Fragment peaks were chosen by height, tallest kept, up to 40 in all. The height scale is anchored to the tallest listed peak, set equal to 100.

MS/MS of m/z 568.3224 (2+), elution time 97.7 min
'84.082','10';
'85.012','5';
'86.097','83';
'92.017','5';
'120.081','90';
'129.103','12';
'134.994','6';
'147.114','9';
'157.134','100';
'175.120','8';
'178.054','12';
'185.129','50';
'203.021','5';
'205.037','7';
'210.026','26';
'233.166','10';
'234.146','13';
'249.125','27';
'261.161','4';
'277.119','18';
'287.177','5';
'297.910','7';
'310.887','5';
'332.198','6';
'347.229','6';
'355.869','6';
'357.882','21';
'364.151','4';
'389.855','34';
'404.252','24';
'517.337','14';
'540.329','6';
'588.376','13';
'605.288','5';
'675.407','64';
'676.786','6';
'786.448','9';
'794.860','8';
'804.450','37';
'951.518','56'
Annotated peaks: 147.114 is y1 | 234.146 is y2 | 347.229 is y3 | 404.252 is y4 | 517.337 is y5 | 588.376 is y6 | 675.407 is y7 | 804.450 is y8 | 951.518 is y9 | 185.129 is b2 | 332.198 is b3 | 129.103 is y1-H2O | 157.134 is a2 | 233.166 is internal LF-CO | 249.125 is internal FE-CO | 261.161 is internal LF | 277.119 is internal FE | 364.151 is internal FES | 84.082 is immonium K-NH3 | 86.097 is immonium L/I | 120.081 is immonium F
Candidate: ALFESALGLSK
Certainty: 0.99
Also possible: none
Modifications: none; Monoisotopic mass: 1134.6285 Da; Precursor error: +1.6 ppm; Explained intensity: 78%; Bond coverage: 9 of 10; Precursor neutral mass: 1134.630 Da; Residues whose order the peaks leave open: A1-L2

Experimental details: Proteins were digested with trypsin. Acquired on Q Exactive.